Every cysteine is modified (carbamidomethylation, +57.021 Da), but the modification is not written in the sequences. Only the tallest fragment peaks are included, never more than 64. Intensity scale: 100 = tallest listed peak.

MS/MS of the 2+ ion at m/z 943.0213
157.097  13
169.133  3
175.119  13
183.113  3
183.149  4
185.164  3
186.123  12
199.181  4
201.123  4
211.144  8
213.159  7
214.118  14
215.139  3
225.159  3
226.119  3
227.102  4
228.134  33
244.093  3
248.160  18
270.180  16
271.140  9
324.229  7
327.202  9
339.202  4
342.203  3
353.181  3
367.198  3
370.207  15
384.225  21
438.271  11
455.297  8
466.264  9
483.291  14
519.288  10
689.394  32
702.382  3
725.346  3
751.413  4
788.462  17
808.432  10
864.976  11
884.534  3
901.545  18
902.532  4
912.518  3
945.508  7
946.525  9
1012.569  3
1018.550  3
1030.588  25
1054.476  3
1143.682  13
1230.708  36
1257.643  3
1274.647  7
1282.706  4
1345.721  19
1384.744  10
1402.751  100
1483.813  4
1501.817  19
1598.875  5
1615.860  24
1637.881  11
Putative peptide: GVINVGDSIEIVGIRDTK
Chance of being right: 99%
Calculated mass: 1884.0316 Da
Precursor mass error: -1.9 ppm
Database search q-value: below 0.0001
Protein: Elongation factor Tu (tuf1, Q5LMR5)
Organism: Ruegeria pomeroyi
Order taken from the database: G1-V2, S8-I9, G13-I14, R15-D16, T17-K18
Fragment assignments: 157.097 -> b2; 183.113 -> int(SI-H2O); 185.164 -> int(VI-CO); 186.123 -> int(NV-CO); 201.123 -> int(SI); 213.159 -> int(VI); 214.118 -> int(NV); 228.134 -> int(IN); 248.160 -> y2; 270.180 -> b3; 271.140 -> int(NVG); 327.202 -> int(VIN); 342.203 -> int(EIV); 367.198 -> b4-NH3; 384.225 -> b4; 455.297 -> a5; 466.264 -> b5-NH3; 483.291 -> b5; 519.288 -> y4; 689.394 -> y6; 725.346 -> b8-NH3; 751.413 -> y14++; 788.462 -> y7; 808.432 -> y15++; 864.976 -> y16++; 901.545 -> y8; 1012.569 -> y9-H2O; 1030.588 -> y9; 1230.708 -> y11; 1345.721 -> y12; 1384.744 -> y13-H2O; 1402.751 -> y13; 1483.813 -> y14-H2O; 1501.817 -> y14; 1615.860 -> y15; 1637.881 -> b16

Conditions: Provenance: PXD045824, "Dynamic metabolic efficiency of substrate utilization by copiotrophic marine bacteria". Species in the dataset: Alteromonas macleodii and Ruegeria pomeroyi DSS-3. Experimental condition: strain: DSS-3; material: cells; medium: acetate. Protease: trypsin. Instrument: Orbitrap Fusion.